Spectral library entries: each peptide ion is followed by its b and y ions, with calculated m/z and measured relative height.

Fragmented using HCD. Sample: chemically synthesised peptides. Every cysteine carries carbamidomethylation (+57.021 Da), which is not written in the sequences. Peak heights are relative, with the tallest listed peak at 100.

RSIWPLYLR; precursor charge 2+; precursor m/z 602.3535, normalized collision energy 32
175.119 100 y1+
244.140 6 b2+
288.203 6 y2+
320.682 19 b5++
331.205 1 y5++
357.224 6 b3+
377.224 5 b6++
424.245 2 y6++
451.266 5 y3+
458.756 4 b7++
515.298 11 b8++
543.304 32 b4+
564.350 4 y4+
661.403 50 y5+
753.441 62 b6+
847.482 31 y6+
916.504 55 b7+
960.567 25 y7+
1029.588 43 b8+
1047.599 71 y8+

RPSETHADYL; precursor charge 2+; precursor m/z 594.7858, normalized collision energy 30
295.165 6 y2+
354.675 18 b6++
390.193 10 b7++
447.707 100 b8++
470.236 3 b4+
529.239 20 b9++
571.283 6 b5+
618.288 1 y5+
708.342 9 b6+
779.379 5 b7+
894.406 9 b8+

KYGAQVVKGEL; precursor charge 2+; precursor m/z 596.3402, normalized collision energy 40
132.102 23 y1+
292.166 19 b2+
349.187 8 b3+
446.261 100 y4+
466.272 4 b9++
545.329 27 y5+
548.283 19 b5+
644.398 8 y6+
647.351 38 b6+
746.420 27 b7+
900.515 8 y9+
1063.578 4 y10+

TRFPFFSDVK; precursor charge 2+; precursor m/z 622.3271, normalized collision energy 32
147.113 31 y1+
246.181 48 y2+
258.156 5 b2+
361.208 3 y3+
398.711 3 b6++
405.224 4 b3+
442.227 1 b7++
448.240 5 y4+
499.740 3 b8++
595.309 2 y5+
649.346 13 b5+
742.377 1 y6+
796.414 7 b6+
839.430 5 y7+
883.446 4 b7+
986.498 5 y8+
998.473 100 b8+
1097.542 11 b9+

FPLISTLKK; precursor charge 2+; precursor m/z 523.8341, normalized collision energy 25
147.113 9 y1+
245.128 16 b2+
275.208 2 y2+
358.213 10 b3+
401.773 8 y7++
450.300 100 y8++
471.297 6 b4+
489.340 2 y4+
576.372 19 y5+
689.456 18 y6+
772.460 3 b7+
802.540 29 y7+
899.592 9 y8+
900.555 5 b8+

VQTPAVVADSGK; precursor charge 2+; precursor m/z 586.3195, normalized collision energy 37
147.113 6 y1+
204.134 8 y2+
228.134 100 b2+
291.166 38 y3+
329.182 21 b3+
406.193 22 y4+
422.232 19 y9++
472.756 2 y10++
477.230 47 y5+
576.299 50 y6+
675.367 32 y7+
746.404 25 y8+
843.457 77 y9+
944.505 34 y10+

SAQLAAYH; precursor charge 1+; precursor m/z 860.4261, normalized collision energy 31
156.077 100 y1+
159.076 7 b2+
287.135 45 b3+
319.140 82 y2+
390.177 57 y3+
400.219 28 b4+
461.214 40 y4+
471.256 35 b5+
542.293 44 b6+
574.298 16 y5+
702.357 4 y6+
705.357 13 b7+
773.394 3 y7+

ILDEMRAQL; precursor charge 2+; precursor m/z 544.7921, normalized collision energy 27
132.102 3 y1+
227.175 25 b2+
342.202 7 b3+
471.245 1 b4+
479.245 4 b8++
487.299 4 y4+
488.250 3 y8++
618.339 9 y5+
747.382 13 y6+
758.387 2 b6+
829.424 2 b7+
862.409 100 y7+
957.482 5 b8+
975.493 25 y8+

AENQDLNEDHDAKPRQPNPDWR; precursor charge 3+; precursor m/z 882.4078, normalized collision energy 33
175.119 8 y1+
201.087 10 b2+
315.130 6 b3+
344.164 4 y5++
361.198 100 y2+
558.215 5 b5+
583.297 8 y9++
647.344 3 y10++
682.863 26 y11++
740.376 8 y12++
784.374 3 y6+
808.906 26 y13++
866.419 9 y14++
867.396 4 b15++
912.432 3 y7+
930.940 7 y15++
931.425 9 b16++
979.951 3 b17++
987.962 17 y16++
1044.504 10 y17++
1102.017 16 y18++
1143.012 4 b20++
1166.047 5 y19++
1223.068 4 y20++